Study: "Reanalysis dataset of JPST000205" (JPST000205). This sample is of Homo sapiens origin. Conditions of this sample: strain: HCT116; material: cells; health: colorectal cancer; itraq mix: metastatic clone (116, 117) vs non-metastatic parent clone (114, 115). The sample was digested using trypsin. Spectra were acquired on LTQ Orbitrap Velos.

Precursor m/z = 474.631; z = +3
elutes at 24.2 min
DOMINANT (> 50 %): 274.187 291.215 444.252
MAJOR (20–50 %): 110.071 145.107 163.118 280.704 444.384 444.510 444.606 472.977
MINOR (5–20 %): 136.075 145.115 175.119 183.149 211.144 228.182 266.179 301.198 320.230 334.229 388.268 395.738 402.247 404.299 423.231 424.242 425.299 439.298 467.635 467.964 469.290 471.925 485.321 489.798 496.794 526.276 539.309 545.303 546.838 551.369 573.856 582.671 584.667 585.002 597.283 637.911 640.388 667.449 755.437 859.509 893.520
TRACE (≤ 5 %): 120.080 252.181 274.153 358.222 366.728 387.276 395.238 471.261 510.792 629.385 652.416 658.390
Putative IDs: {"[iTRAQ4plex]-IK[iTRAQ4plex]HPIVGDVR": "98%"}
Theoretical neutral mass: 1420.8758 Da; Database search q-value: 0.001; Protein: 5-phosphohydroxy-L-lysine phospho-lyase (PHYKPL, Q8IUZ5); Location: 352-361; Measured neutral mass: 1420.871 Da
Marked peaks: imm(H) (110.071), y1 (175.119), y2 (274.187), b3++ (334.229), b5++ (439.298), y5 (545.303), y6 (658.390), b3 (667.449), y7 (755.437)